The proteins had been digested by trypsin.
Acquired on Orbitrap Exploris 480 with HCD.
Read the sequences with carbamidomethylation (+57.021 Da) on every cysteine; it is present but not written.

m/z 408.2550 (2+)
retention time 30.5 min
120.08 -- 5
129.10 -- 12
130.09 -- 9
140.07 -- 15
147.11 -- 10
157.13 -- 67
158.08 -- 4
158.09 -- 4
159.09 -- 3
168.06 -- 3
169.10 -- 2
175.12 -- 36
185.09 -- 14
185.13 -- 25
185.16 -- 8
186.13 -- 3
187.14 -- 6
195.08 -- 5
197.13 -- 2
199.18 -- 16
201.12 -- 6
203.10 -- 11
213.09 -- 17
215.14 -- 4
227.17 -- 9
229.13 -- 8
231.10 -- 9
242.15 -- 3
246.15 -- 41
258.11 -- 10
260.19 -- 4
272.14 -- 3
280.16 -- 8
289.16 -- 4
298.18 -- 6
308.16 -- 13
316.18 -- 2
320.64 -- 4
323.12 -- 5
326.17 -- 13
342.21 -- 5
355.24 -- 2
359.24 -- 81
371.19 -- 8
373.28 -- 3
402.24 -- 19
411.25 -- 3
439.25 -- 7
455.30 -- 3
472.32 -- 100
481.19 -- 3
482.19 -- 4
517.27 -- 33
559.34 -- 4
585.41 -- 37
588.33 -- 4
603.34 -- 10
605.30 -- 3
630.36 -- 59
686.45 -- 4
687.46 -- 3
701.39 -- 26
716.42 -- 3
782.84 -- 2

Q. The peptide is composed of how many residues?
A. The peptide has 7 residues.

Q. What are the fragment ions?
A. internal LA-CO 157.13, y1-NH3 158.09, y1 175.12, internal LA 185.13, internal TI-CO 187.14, internal TI-H2O 197.13, internal IL-CO 199.18, a2 203.10, b2-H2O 213.09, internal TI 215.14, internal IL 227.17, y2-NH3 229.13, b2 231.10, y2 246.15, b3-H2O 326.17, y3-NH3 342.21, y3 359.24, b4-H2O 439.25, y4-NH3 455.30, y4 472.32, y5 585.41, y6 686.45

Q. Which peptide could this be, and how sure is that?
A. {"ETILLAR": "fairly high"}